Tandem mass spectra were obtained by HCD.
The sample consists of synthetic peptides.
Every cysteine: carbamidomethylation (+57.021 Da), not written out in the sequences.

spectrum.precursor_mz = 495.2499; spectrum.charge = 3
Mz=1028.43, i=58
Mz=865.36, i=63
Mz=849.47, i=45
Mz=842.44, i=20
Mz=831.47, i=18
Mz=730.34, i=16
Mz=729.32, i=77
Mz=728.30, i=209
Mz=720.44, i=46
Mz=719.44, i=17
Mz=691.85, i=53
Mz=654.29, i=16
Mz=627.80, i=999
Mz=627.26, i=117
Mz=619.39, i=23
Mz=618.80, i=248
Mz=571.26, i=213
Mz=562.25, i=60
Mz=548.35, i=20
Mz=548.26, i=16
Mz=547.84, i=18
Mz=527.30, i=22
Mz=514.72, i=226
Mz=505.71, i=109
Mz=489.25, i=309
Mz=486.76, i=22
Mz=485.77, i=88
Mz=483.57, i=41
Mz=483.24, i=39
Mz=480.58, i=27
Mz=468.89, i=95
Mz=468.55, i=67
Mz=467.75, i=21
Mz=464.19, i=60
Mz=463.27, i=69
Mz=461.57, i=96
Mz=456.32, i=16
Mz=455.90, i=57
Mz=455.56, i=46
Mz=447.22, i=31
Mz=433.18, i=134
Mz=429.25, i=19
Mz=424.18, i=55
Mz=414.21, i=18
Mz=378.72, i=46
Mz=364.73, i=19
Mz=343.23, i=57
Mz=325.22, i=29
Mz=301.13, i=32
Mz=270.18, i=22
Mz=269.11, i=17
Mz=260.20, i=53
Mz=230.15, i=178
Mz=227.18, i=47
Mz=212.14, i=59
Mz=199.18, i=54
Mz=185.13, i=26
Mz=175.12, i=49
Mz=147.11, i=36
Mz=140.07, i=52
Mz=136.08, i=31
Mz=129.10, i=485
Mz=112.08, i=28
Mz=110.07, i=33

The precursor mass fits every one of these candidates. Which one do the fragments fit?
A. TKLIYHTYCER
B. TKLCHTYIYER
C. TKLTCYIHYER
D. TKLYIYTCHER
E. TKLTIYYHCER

The peptide is TKLIYHTYCER (A). Ion matches (b and y): 17 for A, 6 for B, 6 for C, 10 for D and 9 for E.

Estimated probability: 99%
What each peak is: 627.80 is y9++, 489.25 is precursor-H2O+++, 618.80 is y9-H2O++, 514.72 is y7++, 571.26 is y8++, 728.30 is y5, 230.15 is b2, 433.18 is y6++, 627.26 is y4, 505.71 is y7-H2O++, 461.57 is y10+++, 865.36 is y6, 562.25 is y8-H2O++, 464.19 is y3, 212.14 is b2-H2O, 1028.43 is y7, 343.23 is b3, 424.18 is y6-H2O++, 199.18 is int LI-CO, 691.85 is y10++, 175.12 is y1, 227.18 is int LI, 378.72 is b6++, 110.07 is imm H, 301.13 is int YH, 136.08 is imm Y, 325.22 is b3-H2O, 619.39 is b5, 527.30 is int LIYH, 429.25 is b7++, 414.21 is int IYH, 456.32 is b4